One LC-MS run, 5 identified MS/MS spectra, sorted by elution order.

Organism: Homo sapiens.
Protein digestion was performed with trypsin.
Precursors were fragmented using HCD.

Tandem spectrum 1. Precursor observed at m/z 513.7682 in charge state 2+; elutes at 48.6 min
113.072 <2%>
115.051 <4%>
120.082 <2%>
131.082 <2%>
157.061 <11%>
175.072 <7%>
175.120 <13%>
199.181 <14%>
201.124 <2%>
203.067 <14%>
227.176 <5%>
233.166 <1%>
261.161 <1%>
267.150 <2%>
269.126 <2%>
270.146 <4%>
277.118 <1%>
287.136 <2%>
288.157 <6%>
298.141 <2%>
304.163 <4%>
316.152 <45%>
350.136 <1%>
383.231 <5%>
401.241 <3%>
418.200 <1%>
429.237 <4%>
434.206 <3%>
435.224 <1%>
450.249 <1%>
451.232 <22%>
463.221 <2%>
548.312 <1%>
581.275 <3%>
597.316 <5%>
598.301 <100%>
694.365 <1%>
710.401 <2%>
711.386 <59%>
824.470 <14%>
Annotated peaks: [(120.08, "imm(F)"), (175.07, "a2"), (175.12, "y1"), (199.18, "internal-II-CO"), (203.07, "b2"), (227.18, "internal-II"), (233.17, "internal-IF-CO"), (261.16, "internal-IF"), (277.12, "internal-FQ[Deamidated]"), (287.14, "y2-NH3"), (288.16, "a3"), (298.14, "b3-H2O"), (304.16, "y2"), (316.15, "b3"), (401.24, "a4"), (429.24, "b4"), (434.21, "y3-NH3"), (451.23, "y3"), (581.28, "y4-NH3"), (598.30, "y4"), (694.37, "y5-NH3"), (711.39, "y5"), (824.47, "y6")]
Peptide: SDIIFFQ[Deamidated]R
ID confidence: 0.99
Share of listed intensity explained: 87%
Precursor neutral mass: 1025.522 Da
Stretches of unproven order: S1-D2

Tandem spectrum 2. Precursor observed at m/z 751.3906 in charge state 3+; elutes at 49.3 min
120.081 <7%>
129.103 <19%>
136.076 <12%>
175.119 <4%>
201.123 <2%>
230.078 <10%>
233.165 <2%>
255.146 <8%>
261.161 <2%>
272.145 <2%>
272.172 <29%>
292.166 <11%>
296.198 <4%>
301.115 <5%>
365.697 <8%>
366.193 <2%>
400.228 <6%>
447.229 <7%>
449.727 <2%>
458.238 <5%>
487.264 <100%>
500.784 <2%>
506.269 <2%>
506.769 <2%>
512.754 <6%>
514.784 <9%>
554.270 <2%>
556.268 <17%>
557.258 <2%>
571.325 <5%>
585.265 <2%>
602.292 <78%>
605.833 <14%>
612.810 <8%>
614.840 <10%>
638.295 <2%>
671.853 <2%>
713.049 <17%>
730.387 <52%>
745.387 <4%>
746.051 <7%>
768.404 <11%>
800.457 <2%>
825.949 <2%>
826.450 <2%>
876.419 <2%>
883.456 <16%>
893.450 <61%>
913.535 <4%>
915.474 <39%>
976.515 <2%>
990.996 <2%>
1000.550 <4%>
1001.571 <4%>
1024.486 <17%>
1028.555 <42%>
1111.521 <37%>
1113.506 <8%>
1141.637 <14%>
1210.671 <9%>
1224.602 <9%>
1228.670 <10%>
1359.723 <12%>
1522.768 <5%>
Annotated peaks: [(120.08, "imm(F)"), (136.08, "imm(Y)"), (175.12, "y1"), (201.12, "internal-IS"), (230.08, "b2"), (233.17, "internal-IF-CO"), (255.15, "y2-NH3"), (261.16, "internal-IF"), (272.17, "y2"), (292.17, "internal-YK"), (301.12, "b3"), (365.70, "y6++"), (400.23, "y3"), (447.23, "y7++"), (449.73, "b8-NH3++"), (458.24, "b8++"), (487.26, "y4"), (506.27, "b9-NH3++"), (506.77, "b9-NH3++ 13C"), (512.75, "y8++"), (514.78, "b9++"), (554.27, "b5"), (556.27, "y9++"), (571.33, "b10++"), (585.27, "y5-NH3"), (602.29, "y5"), (605.83, "b11-H2O++"), (612.81, "y10++"), (614.84, "b11++"), (638.30, "b6-NH3"), (671.85, "b12-NH3++"), (713.05, "y18+++"), (730.39, "y6"), (745.39, "precursor-H2O+++"), (768.40, "b7"), (825.95, "b14++"), (826.45, "b14++ 13C"), (876.42, "y7-NH3"), (883.46, "b15++"), (893.45, "y7"), (915.47, "b8"), (976.52, "y16++"), (991.00, "b17++"), (1024.49, "y8"), (1028.56, "b9"), (1111.52, "y9"), (1141.64, "b10"), (1210.67, "b11-H2O"), (1224.60, "y10"), (1228.67, "b11"), (1359.72, "b12"), (1522.77, "b13")]
Peptide: DNAPRTIFIISMYKDSQPR
ID confidence: 0.99
Share of listed intensity explained: 93%
Precursor neutral mass: 2251.150 Da
Stretches of unproven order: P4-R5, T6-I7

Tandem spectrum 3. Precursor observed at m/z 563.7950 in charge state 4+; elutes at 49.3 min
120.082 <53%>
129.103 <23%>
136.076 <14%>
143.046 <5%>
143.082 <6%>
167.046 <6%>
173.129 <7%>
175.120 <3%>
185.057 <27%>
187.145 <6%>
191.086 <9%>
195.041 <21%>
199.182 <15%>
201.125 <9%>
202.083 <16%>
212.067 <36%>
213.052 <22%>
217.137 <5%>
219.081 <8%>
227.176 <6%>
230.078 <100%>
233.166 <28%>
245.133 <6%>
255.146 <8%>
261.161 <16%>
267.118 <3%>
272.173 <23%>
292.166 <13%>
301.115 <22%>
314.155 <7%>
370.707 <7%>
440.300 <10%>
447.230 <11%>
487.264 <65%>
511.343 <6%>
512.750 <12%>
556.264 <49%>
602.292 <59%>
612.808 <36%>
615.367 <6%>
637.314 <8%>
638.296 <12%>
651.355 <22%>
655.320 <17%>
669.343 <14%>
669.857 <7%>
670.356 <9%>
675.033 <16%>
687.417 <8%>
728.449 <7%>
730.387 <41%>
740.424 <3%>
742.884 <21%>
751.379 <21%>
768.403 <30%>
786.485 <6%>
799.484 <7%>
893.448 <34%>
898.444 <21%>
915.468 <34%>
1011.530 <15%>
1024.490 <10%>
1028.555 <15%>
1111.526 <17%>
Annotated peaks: [(120.08, "imm(F)"), (136.08, "imm(Y)"), (173.13, "internal-IS-CO"), (175.12, "y1"), (191.09, "internal-SM-CO"), (199.18, "internal-II-CO"), (201.13, "internal-IS"), (202.08, "a2"), (212.07, "b2-H2O"), (213.05, "b2-NH3"), (219.08, "internal-SM"), (227.18, "internal-II"), (230.08, "b2"), (233.17, "internal-IF-CO"), (255.15, "y2-NH3"), (261.16, "internal-IF"), (272.17, "y2"), (292.17, "internal-YK"), (301.12, "b3"), (447.23, "y7++"), (487.26, "y4"), (512.75, "y8++"), (556.26, "y9++"), (602.29, "y5"), (612.81, "y10++"), (615.37, "internal-PRTIF"), (637.31, "b6-H2O"), (638.30, "b6-NH3"), (651.36, "y16+++"), (655.32, "b6"), (675.03, "y17+++"), (728.45, "internal-PRTIFI"), (730.39, "y6"), (742.88, "y12++"), (751.38, "b7-NH3"), (768.40, "b7"), (893.45, "y7"), (898.44, "b8-NH3"), (915.47, "b8"), (1011.53, "b9-NH3"), (1024.49, "y8"), (1028.56, "b9"), (1111.53, "y9")]
Peptide: DNAPRTIFIISMYKDSQPR
ID confidence: 0.99
Share of listed intensity explained: 84%
Precursor neutral mass: 2251.151 Da
Stretches of unproven order: D1-N2, P4-T6, S16-Q17

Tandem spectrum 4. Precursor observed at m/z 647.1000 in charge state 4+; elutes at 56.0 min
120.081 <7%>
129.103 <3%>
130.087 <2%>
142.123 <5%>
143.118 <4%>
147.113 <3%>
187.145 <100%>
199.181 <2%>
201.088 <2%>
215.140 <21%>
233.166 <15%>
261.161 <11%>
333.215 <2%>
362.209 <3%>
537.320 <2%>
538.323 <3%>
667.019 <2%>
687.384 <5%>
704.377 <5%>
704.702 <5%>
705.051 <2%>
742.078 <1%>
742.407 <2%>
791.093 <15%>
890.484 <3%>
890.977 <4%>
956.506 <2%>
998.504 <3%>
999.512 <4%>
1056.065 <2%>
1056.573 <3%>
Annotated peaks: [(120.08, "imm(F)"), (129.10, "y1-H2O"), (130.09, "y1-NH3"), (147.11, "y1"), (187.15, "a2"), (215.14, "b2"), (233.17, "internal-IF-CO"), (261.16, "internal-IF"), (333.22, "y3"), (362.21, "b3"), (687.38, "y13++"), (704.38, "y19+++"), (742.08, "y20+++"), (742.41, "y20+++ 13C"), (791.09, "y21+++"), (890.48, "y16++"), (890.98, "y16++ 13C"), (999.51, "y18++"), (1056.07, "y19++"), (1056.57, "y19++ 13C")]
Peptide: TIFIISMYKDSQPRGMAVTISVK
ID confidence: 0.90
Share of listed intensity explained: 87%
Precursor neutral mass: 2584.371 Da
Stretches of unproven order: T1-I2, S6-M7, Y8-D10, S11-I20, S21-V22

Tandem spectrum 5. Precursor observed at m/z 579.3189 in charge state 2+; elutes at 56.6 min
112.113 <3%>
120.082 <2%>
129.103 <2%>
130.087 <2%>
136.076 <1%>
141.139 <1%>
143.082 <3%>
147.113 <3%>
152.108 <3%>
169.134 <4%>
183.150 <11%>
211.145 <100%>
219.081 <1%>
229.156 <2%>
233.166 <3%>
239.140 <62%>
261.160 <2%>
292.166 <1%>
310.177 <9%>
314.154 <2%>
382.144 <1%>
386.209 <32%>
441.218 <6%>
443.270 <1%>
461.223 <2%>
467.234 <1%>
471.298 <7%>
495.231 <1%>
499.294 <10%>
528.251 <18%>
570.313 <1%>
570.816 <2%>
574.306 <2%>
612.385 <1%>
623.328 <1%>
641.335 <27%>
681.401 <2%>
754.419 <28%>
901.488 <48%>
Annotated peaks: [(120.08, "imm(F)"), (129.10, "y1-H2O"), (130.09, "y1-NH3"), (136.08, "imm(Y)"), (147.11, "y1"), (219.08, "internal-SM"), (229.16, "a2"), (233.17, "internal-IF-CO"), (239.14, "b2-H2O"), (261.16, "internal-IF"), (292.17, "y2-H2O"), (310.18, "y2"), (382.14, "internal-SMY"), (386.21, "b3-H2O"), (441.22, "y3"), (495.23, "internal-ISMY"), (499.29, "b4-H2O"), (528.25, "y4"), (570.31, "precursor-H2O++"), (570.82, "precursor-H2O++ 13C"), (623.33, "y5-H2O"), (641.34, "y5"), (754.42, "y6"), (901.49, "y7")]
Peptide: [Acetyl]-TIFIISMYK
ID confidence: 0.99
Share of listed intensity explained: 65%
Precursor neutral mass: 1156.623 Da
Stretches of unproven order: T1-I2